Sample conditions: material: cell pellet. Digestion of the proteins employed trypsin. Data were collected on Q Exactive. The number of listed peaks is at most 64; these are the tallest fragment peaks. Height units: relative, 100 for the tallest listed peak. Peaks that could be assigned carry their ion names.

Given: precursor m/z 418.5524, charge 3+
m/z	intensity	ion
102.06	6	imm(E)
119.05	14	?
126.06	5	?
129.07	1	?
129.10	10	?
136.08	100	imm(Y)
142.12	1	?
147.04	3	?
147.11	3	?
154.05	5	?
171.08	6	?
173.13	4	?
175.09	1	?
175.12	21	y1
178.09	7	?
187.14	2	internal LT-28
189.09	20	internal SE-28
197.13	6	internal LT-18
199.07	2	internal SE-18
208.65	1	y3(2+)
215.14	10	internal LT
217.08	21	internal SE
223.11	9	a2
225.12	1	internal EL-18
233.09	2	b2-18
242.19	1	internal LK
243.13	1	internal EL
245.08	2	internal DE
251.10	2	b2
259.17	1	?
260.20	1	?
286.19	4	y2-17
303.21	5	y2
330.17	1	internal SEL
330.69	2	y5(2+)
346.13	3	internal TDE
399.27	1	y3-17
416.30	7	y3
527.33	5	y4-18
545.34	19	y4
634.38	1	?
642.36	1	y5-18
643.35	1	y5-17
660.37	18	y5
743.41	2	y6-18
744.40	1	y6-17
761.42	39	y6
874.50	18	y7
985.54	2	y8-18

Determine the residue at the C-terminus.
Arginine [R].

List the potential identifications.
{"YSELTDELKR": "firm"}

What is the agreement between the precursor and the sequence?
The m/z should be 418.5506 in theory, so the error is +4.3 ppm.

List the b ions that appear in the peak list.
b2.

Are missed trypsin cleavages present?
Missed sites: 1, after K9.

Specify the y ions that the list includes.
y1, y2, y3, y4, y5, y6 and y7.